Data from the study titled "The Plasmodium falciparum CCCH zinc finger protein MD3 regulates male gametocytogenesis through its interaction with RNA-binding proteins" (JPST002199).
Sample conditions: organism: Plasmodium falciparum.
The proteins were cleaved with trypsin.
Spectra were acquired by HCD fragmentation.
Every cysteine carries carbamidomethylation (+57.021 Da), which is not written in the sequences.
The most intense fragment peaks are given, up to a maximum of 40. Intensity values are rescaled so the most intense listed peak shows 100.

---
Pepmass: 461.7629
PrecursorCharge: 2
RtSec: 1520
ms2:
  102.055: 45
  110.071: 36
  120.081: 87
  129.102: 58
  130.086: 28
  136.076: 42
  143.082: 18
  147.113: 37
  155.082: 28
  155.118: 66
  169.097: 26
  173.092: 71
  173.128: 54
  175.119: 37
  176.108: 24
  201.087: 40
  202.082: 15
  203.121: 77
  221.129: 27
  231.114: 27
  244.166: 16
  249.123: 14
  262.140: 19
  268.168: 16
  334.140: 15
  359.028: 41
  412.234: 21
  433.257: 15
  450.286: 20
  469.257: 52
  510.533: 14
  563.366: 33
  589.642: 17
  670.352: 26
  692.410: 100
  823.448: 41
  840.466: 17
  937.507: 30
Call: VMEIFKR
Estimated confidence: very high
Close rivals: none
Modified residues: none
Formula: C42H71N11O10S
Theoretical neutral mass: 921.5106 Da
Error: +0.7 ppm
Matched intensity: 37%
Backbone bonds with an ion: 5 of 6
Residues whose order the peaks leave open: F5-K6
What each peak is: 102.055 imm. E; 120.081 imm. F; 175.119 y1; 203.121 a2; 231.114 b2; 412.234 y6^2; 433.257 y3-NH3; 450.286 y3; 563.366 y4; 692.410 y5; 823.448 y6